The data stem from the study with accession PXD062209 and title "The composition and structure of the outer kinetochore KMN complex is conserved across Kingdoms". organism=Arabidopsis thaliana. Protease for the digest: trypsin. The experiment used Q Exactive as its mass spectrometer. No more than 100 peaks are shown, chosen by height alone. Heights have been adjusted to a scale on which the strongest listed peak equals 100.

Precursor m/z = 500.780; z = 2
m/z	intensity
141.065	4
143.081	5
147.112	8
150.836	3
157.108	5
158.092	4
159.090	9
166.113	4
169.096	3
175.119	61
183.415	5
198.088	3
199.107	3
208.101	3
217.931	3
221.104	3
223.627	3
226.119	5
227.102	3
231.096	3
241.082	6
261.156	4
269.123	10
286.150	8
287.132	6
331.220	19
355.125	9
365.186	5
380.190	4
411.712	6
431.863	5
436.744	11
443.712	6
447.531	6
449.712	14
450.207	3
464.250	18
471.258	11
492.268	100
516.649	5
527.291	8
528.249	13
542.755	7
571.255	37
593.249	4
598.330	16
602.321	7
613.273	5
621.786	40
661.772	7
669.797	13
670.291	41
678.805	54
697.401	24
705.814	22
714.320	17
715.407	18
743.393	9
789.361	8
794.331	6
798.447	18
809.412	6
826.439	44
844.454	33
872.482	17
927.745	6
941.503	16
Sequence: RELQAVER (prob. 99%)
Formula: C41H73N15O14; Calculated mass: 999.5461 Da; Matched intensity: 41%; Bond coverage: 7 of 7; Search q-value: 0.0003; Source protein: Kinetochore protein NDC80 homolog (NDC80, Q9M1G5); Residues: 319-326; Species: Arabidopsis thaliana; Precursor neutral mass: 999.545 Da
Ions assigned: y1-18 at 157.108, y1-17 at 158.092, y1 at 175.119, b2-17 at 269.123, b2 at 286.150, y2-17 at 287.132, prec-17(2+) at 492.268, b4 at 527.291, b5 at 598.330, y5 at 602.321, b6 at 697.401, y6 at 715.407, a7 at 798.447, b7-17 at 809.412, b7 at 826.439, y7 at 844.454